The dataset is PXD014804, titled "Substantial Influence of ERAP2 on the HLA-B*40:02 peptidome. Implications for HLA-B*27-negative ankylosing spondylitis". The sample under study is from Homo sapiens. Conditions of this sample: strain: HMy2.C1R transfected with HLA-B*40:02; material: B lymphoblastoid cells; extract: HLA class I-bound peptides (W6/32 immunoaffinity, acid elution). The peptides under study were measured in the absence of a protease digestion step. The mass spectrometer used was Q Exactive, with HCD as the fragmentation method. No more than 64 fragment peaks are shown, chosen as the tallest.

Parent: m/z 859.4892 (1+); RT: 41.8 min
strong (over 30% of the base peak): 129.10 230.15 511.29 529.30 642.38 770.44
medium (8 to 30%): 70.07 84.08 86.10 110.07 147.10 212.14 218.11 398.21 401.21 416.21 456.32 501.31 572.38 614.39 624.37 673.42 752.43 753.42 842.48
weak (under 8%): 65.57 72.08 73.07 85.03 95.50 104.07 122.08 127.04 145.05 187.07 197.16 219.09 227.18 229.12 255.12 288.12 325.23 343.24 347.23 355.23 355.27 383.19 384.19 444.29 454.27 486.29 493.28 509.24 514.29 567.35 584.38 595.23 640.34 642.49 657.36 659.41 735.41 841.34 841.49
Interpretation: GETKLLQA (prob. 0.99)
Mass error: +1.0 ppm
Cleavages seen: 6 of 7
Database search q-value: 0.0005
Protein match: MHC class II transactivator (CIITA, P33076)
Taxon: Homo sapiens
Order not fixed by the main ion series: G1-E2
Assigned peaks: 84.08 -> imm K-NH3; 86.10 -> imm L/I; 187.07 -> b2+; 212.14 -> int. TK-H2O; 218.11 -> y2+; 227.18 -> int. LL; 230.15 -> int. TK; 288.12 -> b3+; 325.23 -> int. TKL-H2O; 343.24 -> int. TKL; 355.23 -> int. LLQ; 355.27 -> int. KLL; 398.21 -> b4-H2O+; 416.21 -> b4+; 444.29 -> y4+; 456.32 -> int. TKLL; 501.31 -> a5+; 511.29 -> b5-H2O+; 529.30 -> b5+; 572.38 -> y5+; 614.39 -> a6+; 624.37 -> b6-H2O+; 642.38 -> b6+; 673.42 -> y6+; 752.43 -> b7-H2O+; 753.42 -> b7-NH3+; 770.44 -> b7+; 841.49 -> parent-H2O+